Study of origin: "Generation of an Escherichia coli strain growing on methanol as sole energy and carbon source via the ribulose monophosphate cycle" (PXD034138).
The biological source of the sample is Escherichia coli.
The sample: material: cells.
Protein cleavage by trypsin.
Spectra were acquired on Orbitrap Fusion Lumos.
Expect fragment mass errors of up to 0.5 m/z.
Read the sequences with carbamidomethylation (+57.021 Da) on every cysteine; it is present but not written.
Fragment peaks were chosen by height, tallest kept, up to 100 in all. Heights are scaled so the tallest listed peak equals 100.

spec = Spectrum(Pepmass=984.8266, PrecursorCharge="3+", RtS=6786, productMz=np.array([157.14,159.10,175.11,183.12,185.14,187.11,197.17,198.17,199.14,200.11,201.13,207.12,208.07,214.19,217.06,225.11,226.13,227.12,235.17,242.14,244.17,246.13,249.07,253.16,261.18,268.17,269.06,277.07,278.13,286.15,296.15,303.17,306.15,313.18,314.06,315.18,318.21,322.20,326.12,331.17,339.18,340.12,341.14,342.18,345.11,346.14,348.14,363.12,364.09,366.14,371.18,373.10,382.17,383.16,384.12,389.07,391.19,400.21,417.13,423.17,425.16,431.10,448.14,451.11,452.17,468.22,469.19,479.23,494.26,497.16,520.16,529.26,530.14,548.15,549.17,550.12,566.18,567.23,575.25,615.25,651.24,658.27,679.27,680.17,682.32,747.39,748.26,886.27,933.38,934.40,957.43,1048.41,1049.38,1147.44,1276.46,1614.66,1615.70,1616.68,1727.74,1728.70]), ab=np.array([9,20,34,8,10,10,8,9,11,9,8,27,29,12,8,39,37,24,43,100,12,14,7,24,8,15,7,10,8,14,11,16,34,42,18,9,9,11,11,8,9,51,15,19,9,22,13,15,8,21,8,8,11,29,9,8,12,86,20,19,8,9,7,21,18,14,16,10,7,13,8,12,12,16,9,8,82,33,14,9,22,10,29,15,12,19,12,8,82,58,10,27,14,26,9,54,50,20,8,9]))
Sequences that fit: {"LQAYALPESHDIPQNKVDWAFEPQR": "very strong"}
Formula: C134H198N36O40
Precursor mass error: +0.5 ppm
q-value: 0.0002
Source protein: Enterobactin synthase component B (entB, P0ADI5)
Position in protein: 6-30
Neutral mass: 2951.458 Da
Order not fixed by the main ion series: L1-Q2, Y4-L6, P7-H10, P13-K16, A20-F21
What each peak is:
ion	m/z
y1 +R	175.11
y2 +Q	303.17
y3 +P	400.21
y4 +E	529.26
y6 +AF	747.39
y7 +W	933.38
y8 +D	1048.41
y9 +V	1147.44
y13	1614.66
y14 +I	1727.74
y15^3+ +D	615.25
b2 +LQ	242.14
b3 +A	313.18
b6^2+ +YAL	331.17
y2-NH3	286.15
y3-H2O	382.17
y3-NH3	383.16
y5-H2O	658.27
b2-NH3	225.11
b3-NH3	296.15
a2	214.19
a4	448.14
y1-H2O or b3^2+	157.14
imm. W	159.10
y3-NH3 iso1	384.12
y6 iso1	748.26
y7 iso1	934.40
y8 iso1	1049.38
y13 iso1	1615.70
y14 iso1	1728.70